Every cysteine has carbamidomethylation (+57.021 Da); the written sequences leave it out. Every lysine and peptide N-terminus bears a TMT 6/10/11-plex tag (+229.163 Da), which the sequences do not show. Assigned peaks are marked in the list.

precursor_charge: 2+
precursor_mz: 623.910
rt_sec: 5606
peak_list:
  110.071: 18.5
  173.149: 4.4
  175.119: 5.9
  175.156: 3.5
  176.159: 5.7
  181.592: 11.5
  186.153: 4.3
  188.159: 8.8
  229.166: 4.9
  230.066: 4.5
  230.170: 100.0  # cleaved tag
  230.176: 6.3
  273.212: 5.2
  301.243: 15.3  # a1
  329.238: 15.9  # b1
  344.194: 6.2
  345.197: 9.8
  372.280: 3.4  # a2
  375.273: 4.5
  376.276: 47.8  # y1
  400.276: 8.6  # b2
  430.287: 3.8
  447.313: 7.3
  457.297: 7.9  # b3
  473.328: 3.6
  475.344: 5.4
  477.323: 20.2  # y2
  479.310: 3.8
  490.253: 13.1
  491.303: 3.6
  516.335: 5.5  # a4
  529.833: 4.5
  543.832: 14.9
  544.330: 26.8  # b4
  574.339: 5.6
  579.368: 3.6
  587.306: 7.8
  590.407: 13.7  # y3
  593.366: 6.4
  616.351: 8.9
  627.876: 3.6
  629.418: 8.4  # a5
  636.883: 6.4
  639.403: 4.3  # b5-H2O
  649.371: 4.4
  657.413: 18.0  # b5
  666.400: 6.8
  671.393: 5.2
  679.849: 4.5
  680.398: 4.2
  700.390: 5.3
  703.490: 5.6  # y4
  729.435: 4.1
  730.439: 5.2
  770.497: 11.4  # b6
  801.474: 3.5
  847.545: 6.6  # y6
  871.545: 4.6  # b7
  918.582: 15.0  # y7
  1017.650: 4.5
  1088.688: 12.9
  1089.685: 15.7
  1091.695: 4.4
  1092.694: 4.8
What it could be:
#1 VAGSLITK (50%)
#2 VAGSIITK (50%)
Mass alone cannot separate the I and L versions.
Precursor neutral mass: 1245.805 Da

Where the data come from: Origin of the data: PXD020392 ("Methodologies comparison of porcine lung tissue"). Sampled organism(s): Sus scrofa domesticus. The proteins had been digested by trypsin. MS instrument: Orbitrap Fusion Lumos | fragmentation: HCD.